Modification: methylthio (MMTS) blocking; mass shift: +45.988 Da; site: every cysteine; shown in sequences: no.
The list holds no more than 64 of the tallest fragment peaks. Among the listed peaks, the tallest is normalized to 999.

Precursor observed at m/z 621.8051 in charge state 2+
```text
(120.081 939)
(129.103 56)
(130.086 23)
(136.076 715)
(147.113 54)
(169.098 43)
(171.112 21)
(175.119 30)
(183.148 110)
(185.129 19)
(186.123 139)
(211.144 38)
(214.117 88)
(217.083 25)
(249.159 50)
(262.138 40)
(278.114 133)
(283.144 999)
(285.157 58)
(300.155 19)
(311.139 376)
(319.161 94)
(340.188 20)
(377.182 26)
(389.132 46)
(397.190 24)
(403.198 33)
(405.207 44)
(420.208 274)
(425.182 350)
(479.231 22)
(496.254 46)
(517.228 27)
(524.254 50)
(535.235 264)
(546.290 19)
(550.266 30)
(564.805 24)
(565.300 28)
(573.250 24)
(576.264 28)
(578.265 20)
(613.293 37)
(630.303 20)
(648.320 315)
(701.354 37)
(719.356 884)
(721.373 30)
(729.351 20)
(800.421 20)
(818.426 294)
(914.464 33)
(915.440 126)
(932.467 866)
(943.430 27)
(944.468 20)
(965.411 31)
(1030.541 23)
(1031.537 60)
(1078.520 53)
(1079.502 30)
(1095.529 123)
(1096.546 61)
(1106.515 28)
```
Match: FYNVALDTGDK
Confidence: 0.99
Calculated monoisotopic mass: 1241.5928 Da
Mass error: +2.3 ppm
Source protein: Cysteine sulfinic acid decarboxylase (Csad, Q64611)
Residues: 342-352
Taxon: Rattus norvegicus
Measured neutral mass: 1241.596 Da
Order taken from the database: none
Ions assigned: 120.081 [Imm-F] | 129.103 [y1-H2O] | 130.086 [y1-NH3] | 136.076 [Imm-Y] | 147.113 [y1] | 171.112 [int(VA)] | 185.129 [int(AL)] | 186.123 [int(NV-CO)] | 214.117 [int(NV)] | 217.083 [int(DT)] | 262.138 [y2] | 278.114 [int(YN)] | 283.144 [a2] | 285.157 [int(NVA)] | 300.155 [int(ALD)] | 311.139 [b2] | 319.161 [y3] | 377.182 [int(YNV)] | 389.132 [int(DTGD)] | 397.190 [a3] | 420.208 [y4] | 425.182 [b3] | 496.254 [a4] | 517.228 [y5-H2O] | 524.254 [b4] | 535.235 [y5] | 578.265 [b5-NH3] | 613.293 [precursor-NH3++] | 630.303 [y6-H2O] | 648.320 [y6] | 719.356 [y7] | 800.421 [y8-H2O] | 818.426 [y8] | 914.464 [y9-H2O] | 915.440 [y9-NH3] | 932.467 [y9] | 1095.529 [y10]

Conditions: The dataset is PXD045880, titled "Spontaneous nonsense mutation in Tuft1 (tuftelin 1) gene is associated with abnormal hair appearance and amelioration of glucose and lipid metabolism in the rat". The origin of the sample is Rattus norvegicus. Protease for the digest: trypsin. The peptide ions were fragmented by HCD; the mass spectrometer was Orbitrap Exploris 480.